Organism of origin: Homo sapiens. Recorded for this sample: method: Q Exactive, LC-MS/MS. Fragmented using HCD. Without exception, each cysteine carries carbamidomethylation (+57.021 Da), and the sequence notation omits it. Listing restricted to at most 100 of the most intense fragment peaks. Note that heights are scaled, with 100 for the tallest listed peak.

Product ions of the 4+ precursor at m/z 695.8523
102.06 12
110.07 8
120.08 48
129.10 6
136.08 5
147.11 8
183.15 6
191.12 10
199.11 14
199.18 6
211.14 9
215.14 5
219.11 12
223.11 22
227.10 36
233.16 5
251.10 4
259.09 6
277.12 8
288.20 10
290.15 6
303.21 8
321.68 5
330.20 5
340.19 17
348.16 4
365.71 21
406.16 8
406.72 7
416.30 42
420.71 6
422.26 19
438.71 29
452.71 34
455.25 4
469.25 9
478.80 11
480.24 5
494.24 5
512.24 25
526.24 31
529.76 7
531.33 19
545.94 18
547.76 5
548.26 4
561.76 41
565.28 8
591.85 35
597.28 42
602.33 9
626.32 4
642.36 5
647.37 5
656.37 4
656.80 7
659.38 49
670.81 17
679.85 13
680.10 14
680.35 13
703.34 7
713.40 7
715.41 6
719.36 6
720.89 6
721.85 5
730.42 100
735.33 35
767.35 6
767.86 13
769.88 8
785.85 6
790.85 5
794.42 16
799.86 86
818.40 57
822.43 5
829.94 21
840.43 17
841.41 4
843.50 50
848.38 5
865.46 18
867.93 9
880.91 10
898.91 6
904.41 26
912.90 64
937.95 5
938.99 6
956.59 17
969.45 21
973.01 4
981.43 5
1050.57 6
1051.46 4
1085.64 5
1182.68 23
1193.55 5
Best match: SYM[+15.9949]VRGGHFAAFEEPELLAQDIRK 0.99
Molecular formula: C124H190N34O37S
Precursor mass error: +1.8 ppm
Explained intensity: 76%
Cleavages seen: 18 of 23
Residues whose order the peaks leave open: S1-Y2, M3-G7
Fragment annotation:
y1: 147.11
y2: 303.21
y3: 416.30
y4: 531.33
y5: 659.38
y5++: 330.20
y6: 730.42
y6++: 365.71
y7: 843.50
y7++: 422.26
y8: 956.59
y8++: 478.80
y9: 1085.64
y10: 1182.68
y10++: 591.85
y11++: 656.37
y12++: 720.89
y13++: 794.42
y14++: 829.94
y15++: 865.46
y16++: 938.99
b2: 251.10
b7: 767.35
b8: 904.41
b8++: 452.71
b9++: 526.24
b10++: 561.76
b11: 1193.55
b11++: 597.28
b12++: 670.81
b13++: 735.33
b14++: 799.86
b15++: 848.38
b16++: 912.90
b17++: 969.45
y1-H2O: 129.10
y5-NH3: 642.36
y5-NH3++: 321.68
y6-NH3: 713.40
b14-H2O++: 790.85
a2: 223.11
prec-CH4SO++++: 679.85
FA-CO internal: 191.12
EP-CO internal: 199.11
FA internal: 219.11
EP internal: 227.10
EE internal: 259.09
FE internal: 277.12
FAA internal: 290.15
PEL internal: 340.19
AFE internal: 348.16
FEE internal: 406.16
immonium E: 102.06
immonium H: 110.07
immonium F: 120.08
immonium Y: 136.08
prec-CH4SO++++ iso1: 680.10
prec-CH4SO++++ iso2: 680.35